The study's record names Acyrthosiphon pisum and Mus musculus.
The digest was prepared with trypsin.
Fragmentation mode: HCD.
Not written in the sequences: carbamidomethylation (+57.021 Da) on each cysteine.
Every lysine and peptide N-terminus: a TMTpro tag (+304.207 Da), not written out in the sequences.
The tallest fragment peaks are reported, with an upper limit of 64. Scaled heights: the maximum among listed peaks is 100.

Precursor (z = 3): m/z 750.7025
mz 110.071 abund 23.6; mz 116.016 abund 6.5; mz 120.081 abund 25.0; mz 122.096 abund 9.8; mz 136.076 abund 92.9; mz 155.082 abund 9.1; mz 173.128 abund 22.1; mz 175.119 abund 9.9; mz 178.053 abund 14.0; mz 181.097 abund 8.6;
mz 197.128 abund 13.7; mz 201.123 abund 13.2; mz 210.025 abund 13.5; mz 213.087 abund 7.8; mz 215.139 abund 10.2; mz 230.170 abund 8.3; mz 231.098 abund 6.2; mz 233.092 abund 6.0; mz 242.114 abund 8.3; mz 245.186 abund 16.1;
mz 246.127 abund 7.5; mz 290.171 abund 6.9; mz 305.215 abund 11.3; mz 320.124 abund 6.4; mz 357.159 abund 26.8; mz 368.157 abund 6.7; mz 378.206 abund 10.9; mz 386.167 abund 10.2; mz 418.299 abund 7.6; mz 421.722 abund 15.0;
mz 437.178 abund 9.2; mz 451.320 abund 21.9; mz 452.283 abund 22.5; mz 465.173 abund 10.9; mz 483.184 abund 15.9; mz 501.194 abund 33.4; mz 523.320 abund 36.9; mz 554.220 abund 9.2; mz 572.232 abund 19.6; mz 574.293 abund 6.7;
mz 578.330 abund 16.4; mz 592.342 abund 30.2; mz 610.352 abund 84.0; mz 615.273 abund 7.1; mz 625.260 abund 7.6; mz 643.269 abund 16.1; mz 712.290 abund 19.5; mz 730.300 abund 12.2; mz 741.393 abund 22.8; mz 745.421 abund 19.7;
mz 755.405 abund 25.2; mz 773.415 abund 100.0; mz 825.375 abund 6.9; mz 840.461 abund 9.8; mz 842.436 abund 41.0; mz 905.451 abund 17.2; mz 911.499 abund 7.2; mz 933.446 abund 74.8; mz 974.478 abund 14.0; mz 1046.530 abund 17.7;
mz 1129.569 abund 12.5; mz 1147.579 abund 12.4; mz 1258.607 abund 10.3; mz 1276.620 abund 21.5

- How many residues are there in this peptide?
  19 amino acid residues.

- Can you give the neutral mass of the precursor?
  2249.086 Da, from (m/z − 1.00728) × 3.

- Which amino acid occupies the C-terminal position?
  Leucine or isoleucine, written L/I.

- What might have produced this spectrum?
  - FASYCLTEPGSGSDAASLL - 0.99

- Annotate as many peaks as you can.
  120.081 is imm. F, 136.076 is imm. Y, 155.082 is int(PG), 173.128 is int(SL-CO), 197.128 is int(LT-H2O), 201.123 is int(SL), 213.087 is int(TE-H2O), 215.139 is int(LT), 231.098 is int(TE), 242.114 is int(PGS), 245.186 is y2, 305.215 is tag ion, 386.167 is int(PGSGS), 452.283 is b1, 501.194 is int(PGSGSD), 523.320 is b2, 592.342 is b3-H2O, 610.352 is b3, 745.421 is a4, 755.405 is b4-H2O, 773.415 is b4, 905.451 is a5, 933.446 is b5, 974.478 is y11, 1046.530 is b6, 1129.569 is b7-H2O, 1147.579 is b7, 1258.607 is b8-H2O, 1276.620 is b8